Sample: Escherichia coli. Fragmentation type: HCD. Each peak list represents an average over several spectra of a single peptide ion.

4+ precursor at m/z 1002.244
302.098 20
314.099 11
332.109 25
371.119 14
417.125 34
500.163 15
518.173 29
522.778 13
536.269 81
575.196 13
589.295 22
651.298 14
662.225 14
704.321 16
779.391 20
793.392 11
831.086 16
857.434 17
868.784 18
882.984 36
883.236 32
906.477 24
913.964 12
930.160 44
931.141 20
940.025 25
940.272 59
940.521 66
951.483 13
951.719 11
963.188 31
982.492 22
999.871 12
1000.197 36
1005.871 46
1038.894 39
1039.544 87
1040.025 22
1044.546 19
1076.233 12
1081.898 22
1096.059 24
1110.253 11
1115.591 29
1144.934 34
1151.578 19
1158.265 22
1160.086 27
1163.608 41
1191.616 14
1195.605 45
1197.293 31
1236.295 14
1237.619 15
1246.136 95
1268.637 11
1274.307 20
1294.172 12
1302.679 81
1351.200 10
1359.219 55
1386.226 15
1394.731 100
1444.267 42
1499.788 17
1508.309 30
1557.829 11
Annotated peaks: b3 (302.098) | internal N[Deamidated]DT-H2O (314.099) | internal N[Deamidated]DT (332.109) | b4 (417.125) | b5-H2O (500.163) | b5 (518.173) | y8++ (522.778) | y4 (536.269) | b6 (575.196) | y5 (651.298) | b7 (662.225) | y6 (779.391) | y13++ (793.392) | y21+++ (831.086) | y14++ (857.434) | y22+++ (868.784) | y23+++ (906.477) | y15++ (913.964) | y24+++ (930.160) | y25+++ (963.188) | y16++ (982.492) | y26+++ (1005.871) | y27+++ (1038.894) | y8 (1044.546) | y28+++ (1081.898) | y18++ (1096.059) | y29+++ (1115.591) | y19-NH3++ (1151.578) | y19++ (1160.086) | y31+++ (1163.608) | y20++ (1195.605) | y32+++ (1197.293) | y21-NH3++ (1237.619) | y21++ (1246.136) | y22-NH3++ (1294.172) | y22++ (1302.679) | y23++ (1359.219) | y24-NH3++ (1386.226) | y24++ (1394.731) | y25++ (1444.267) | y26-NH3++ (1499.788) | y26++ (1508.309) | y27++ (1557.829)
Peptide matches:
  DAN[Deamidated]DTGSTEVQVALLTAQINHLQGHFAEHKKDHHSR, 99%
Chemical formula: C170H265N55O58
Calculated mass: 4004.9478 Da
Intensity explained: 68%
Bond coverage: 24 of 35
Protein match: Small ribosomal subunit protein uS15 (rpsO, P0ADZ4)
Protein positions: 18-53